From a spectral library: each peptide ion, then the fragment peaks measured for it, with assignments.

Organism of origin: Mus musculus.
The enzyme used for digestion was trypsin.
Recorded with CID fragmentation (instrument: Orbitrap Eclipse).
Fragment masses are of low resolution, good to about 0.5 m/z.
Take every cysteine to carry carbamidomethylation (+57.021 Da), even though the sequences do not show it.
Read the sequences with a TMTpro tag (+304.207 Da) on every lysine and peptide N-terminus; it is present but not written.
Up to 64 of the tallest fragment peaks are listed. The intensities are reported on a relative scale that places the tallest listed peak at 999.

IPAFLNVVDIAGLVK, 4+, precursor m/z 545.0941
- 451.5	999 "y1"
- 758.4	610 "b12++"
- 576.7	576
- 814.9	506 "b13++"
- 531.1	384
- 530.4	351 "b7++"
- 481.2	261
- 560.1	213 "y8++"
- 452.6	205 "y1 M+1"
- 423.8	198 "b5++"
- 729.8	192 "b11++"
- 733.5	186 "b4"
- 275.8	167 "y2++"
- 668.4	140
- 536.7	124
- 694.6	117
- 424.5	113
- 667.1	101
- 666.5	100 "y10++"
- 569.6	89
- 570.8	86
- 529.0	85
- 734.7	85 "b4 M+1"
- 571.6	83
- 580.0	76
- 669.3	74
- 694.0	66
- 720.7	61
- 550.4	60 "y2"
- 551.2	60
- 586.4	60 "b3"
- 749.9	57
- 368.0	55
- 450.4	52
- 527.4	51
- 418.4	51 "b1"
- 332.3	48
- 510.5	46 "y7++"
- 815.8	46
- 439.2	46
- 528.1	41
- 312.2	40
- 881.5	40
- 580.5	40
- 846.6	39 "b5"
- 670.1	39
- 882.4	37
- 517.2	36
- 749.2	35
- 782.5	35
- 367.3	34
- 609.3	33
- 783.4	33
- 486.7	32
- 806.8	32
- 806.2	31
- 767.5	31
- 489.3	31
- 637.6	31
- 516.3	29
- 778.4	28
- 721.5	28
- 360.7	27
- 725.4	26
Assignment confidence: very high